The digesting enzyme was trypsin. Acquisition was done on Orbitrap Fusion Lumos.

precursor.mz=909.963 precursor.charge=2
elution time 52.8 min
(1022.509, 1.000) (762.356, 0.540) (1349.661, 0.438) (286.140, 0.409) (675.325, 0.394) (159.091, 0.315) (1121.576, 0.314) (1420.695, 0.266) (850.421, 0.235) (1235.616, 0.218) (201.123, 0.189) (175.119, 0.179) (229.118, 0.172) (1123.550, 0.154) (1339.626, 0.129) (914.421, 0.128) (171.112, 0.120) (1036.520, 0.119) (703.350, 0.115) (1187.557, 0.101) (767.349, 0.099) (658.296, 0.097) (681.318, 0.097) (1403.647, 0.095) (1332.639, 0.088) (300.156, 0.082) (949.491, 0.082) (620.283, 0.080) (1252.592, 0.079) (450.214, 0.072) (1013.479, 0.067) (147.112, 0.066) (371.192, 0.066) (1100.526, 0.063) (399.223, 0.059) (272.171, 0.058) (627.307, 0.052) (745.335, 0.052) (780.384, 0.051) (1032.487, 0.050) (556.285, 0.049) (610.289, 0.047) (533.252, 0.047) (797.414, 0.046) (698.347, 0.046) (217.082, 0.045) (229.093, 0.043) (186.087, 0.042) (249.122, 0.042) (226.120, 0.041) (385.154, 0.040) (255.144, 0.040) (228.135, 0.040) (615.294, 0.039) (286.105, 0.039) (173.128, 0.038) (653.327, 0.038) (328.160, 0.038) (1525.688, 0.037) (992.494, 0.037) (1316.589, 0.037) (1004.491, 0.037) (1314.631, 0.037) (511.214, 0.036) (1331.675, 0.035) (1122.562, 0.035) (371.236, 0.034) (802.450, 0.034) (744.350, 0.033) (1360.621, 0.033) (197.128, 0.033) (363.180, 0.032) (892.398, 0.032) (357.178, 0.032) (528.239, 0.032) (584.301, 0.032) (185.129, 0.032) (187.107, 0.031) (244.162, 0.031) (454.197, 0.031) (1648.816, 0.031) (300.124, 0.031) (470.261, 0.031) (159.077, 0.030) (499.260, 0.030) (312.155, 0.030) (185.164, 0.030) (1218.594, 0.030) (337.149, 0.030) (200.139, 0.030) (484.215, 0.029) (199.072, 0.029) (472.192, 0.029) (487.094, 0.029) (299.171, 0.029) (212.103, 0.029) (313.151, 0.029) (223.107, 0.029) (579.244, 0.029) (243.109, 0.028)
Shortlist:
- IGGIQ[Deamidated]NNVYTEGLHFR (confidence 0.80)
Assigned peaks: 1022.509 is y8, 1349.661 is y11, 675.325 is y11^2+, 1121.576 is y9, 1235.616 is y10, 175.119 is y1, 171.112 is b2, 681.318 is b7-17, 1332.639 is y11-17, 300.156 is GIQ[Deamidated] internal, 780.384 is b8-17, 797.414 is b8, 698.347 is b7, 228.135 is b3, 328.160 is NNV internal, 1004.491 is y8-18, 357.178 is IQ[Deamidated]N internal, 584.301 is b6, 1648.816 is y14, 470.261 is b5, 1218.594 is y10-17, 200.139 is a3